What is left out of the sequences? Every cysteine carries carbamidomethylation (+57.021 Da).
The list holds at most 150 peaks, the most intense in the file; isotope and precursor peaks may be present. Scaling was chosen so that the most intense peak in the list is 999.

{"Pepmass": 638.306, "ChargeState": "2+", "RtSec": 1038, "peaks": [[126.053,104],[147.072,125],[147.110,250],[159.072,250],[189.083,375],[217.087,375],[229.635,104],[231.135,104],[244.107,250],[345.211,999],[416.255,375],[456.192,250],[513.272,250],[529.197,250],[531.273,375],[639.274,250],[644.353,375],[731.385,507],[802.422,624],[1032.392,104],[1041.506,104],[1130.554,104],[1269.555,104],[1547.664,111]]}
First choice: SEEQASIDAPTK
Certainty: confident
Other contenders: none in contention
PTMs: none
Formula: C52H86N14O23
Monoisotopic mass: 1274.5990 Da
Share of listed intensity explained: 54%
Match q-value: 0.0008
Protein match: Golgin candidate 2 isoform X1 (LOC101500353, A0A1S2YEK4)
Position in protein: 36-47
Species: Cicer arietinum
Neutral mass: 1274.597 Da
Order not shown by the fragments: S1-Q4, D8-A9, P10-T11
Identified fragments: 147.11 y(1)+, 189.08 a(2)+, 345.21 y(3)+, 531.27 y(5)+, 644.35 y(6)+, 731.39 y(7)+, 802.42 y(8)+, 1041.51 y(10)-H2O+

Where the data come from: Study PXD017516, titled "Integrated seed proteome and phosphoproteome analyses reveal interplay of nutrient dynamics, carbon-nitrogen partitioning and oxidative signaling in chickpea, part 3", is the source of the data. Organism of origin: Cicer arietinum. Phosphoproteome study of chickpea seeds across three sequential developmental phases (nutrient synthesis, accumulation and utilization), spanning the photoheterotrophic developing seed to mature and germinating seeds. TiO2-enriched phosphopeptides from each phase were analysed in triplicate. Protease: trypsin. The measurements were made on TripleTOF 6600.